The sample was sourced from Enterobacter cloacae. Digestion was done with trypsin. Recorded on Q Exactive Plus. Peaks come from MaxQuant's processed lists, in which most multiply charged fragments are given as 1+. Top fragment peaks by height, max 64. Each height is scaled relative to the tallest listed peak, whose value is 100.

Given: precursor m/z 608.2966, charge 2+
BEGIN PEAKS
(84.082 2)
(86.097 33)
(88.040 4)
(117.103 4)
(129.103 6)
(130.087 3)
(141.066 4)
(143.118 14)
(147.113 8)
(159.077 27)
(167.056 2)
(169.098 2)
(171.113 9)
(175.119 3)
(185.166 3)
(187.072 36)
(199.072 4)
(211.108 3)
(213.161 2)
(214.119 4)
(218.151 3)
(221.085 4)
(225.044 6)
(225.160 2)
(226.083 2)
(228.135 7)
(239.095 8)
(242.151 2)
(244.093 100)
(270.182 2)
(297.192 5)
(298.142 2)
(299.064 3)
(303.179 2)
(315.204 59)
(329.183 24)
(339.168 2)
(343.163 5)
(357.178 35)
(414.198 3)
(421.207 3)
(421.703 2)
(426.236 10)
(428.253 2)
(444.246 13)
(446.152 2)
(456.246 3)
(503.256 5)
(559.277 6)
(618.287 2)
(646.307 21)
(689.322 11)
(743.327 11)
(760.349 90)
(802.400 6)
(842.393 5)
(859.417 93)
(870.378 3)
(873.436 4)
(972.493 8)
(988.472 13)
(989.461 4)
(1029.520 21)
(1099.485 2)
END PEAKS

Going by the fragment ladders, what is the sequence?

With a charge of 2+, the precursor at m/z 608.2966 amounts to 1214.579 Da as a neutral molecule.

With water plus a proton (19.018) as the starting point, the y ladder from the C-terminus reads:
y1 147.113: +128.095 = K
y2 218.151: +71.038 = A
y3 315.204: +97.053 = P
y4 444.246: +129.042 = E
y5 559.277: +115.031 = D
y6 646.307: +87.030 = S
y7 760.349: +114.042 = N
y8 859.417: +99.068 = V
y10 1029.520: +170.103 = possibly A + V, or G + L/I (order not shown)
Step from the final y ion to the whole peptide (MH+): 186.07 = possibly W, or A + D, or E + G (order not shown)

With a proton (1.007) as the starting point, the b ladder from the N-terminus reads:
b? 187.072: +186.065 = possibly W, or A + D, or E + G (order not shown)
b? 244.093: +57.021 = G
b? 357.178: +113.085 = L/I
b? 456.246: +99.068 = V

What the steps support is <gap 186.065>GLVNSDEPAK; they leave the rest open. Read L as L or I.

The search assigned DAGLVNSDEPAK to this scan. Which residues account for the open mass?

- DA: calculated 186.064, observed 186.065
The peptide's calculated mass is 1214.578 Da.

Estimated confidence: 0.99
Fragment assignments: 244.093: b3; 859.417: y8; 760.349: y7; 315.204: y3; 187.072: b2; 357.178: b4; 86.097: imm(L/I); 159.077: a2; 329.183: a4; 646.307: y6; 1029.520: y10; 143.118: internal-GL-28; 444.246: y4; 743.327: y7-17; 426.236: y4-18; 171.113: internal-GL; 147.113: y1; 559.277: y5; 129.103: y1-18; 297.192: y3-18; 842.393: y8-17; 214.119: internal-VN; 88.040: a1; 456.246: b5; 218.151: y2; 130.087: y1-17; 185.166: internal-LV-28; 421.207: y8-18^2; 84.082: imm(K-17); 226.083: b3-18; 421.703: y8-17^2; 270.182: internal-GLV; 169.098: internal-PA; 428.253: a5; 242.151: internal-AGL; 339.168: b4-18; 446.152: internal-NSDE; 298.142: internal-EPA; 213.161: internal-LV